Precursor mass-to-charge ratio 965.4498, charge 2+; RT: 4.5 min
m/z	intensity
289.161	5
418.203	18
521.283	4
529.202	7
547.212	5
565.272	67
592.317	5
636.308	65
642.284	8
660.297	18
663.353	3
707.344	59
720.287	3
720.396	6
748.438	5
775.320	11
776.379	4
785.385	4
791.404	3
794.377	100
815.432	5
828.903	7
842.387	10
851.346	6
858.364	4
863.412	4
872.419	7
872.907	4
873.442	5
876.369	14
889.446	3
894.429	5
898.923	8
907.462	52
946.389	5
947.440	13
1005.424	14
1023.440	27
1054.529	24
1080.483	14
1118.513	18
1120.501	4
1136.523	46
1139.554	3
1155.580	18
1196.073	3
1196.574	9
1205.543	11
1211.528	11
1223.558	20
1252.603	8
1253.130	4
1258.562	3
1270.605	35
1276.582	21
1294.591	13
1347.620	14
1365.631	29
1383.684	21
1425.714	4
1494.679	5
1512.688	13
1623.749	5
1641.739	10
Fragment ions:
mz,ion
794.377,y8
565.272,y5
636.308,y6
707.344,y7
907.462,y9
1136.523,b10
1270.605,y12
1365.631,b13
1023.440,b9
1054.529,y10
1383.684,y13
1276.582,b12-H2O
1223.558,b11
1155.580,y11
418.203,y4
1118.513,b10-H2O
660.297,b6
876.369,b8
1005.424,b9-H2O
1347.620,b13-H2O
1512.688,b14
1294.591,b12
1205.543,b11-H2O
775.320,b7
1641.739,b15
1252.603,y12-H2O
642.284,b6-H2O
898.923,y17-H2O(2+)
529.202,b5-H2O
872.419,y16(2+)
828.903,y15(2+)
1494.679,b14-H2O
547.212,b5
289.161,y3
858.364,b8-H2O
785.385,y14(2+)
863.412,y16-H2O(2+)
889.446,y9-H2O
Proposed sequence: DASSWLDTFLSAAFEGGR
Certainty: 0.99
Competing matches: none
PTMs: none | Formula: C86H124N22O29 | Calculated monoisotopic mass: 1928.8905 Da | Matched intensity: 85% | Bonds covered: 14 of 17 | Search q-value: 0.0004 | Precursor neutral mass: 1928.885 Da

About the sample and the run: Enzymatic digestion was performed using trypsin. The measurements used LTQ Orbitrap Velos as the mass spectrometer and CID for fragmentation.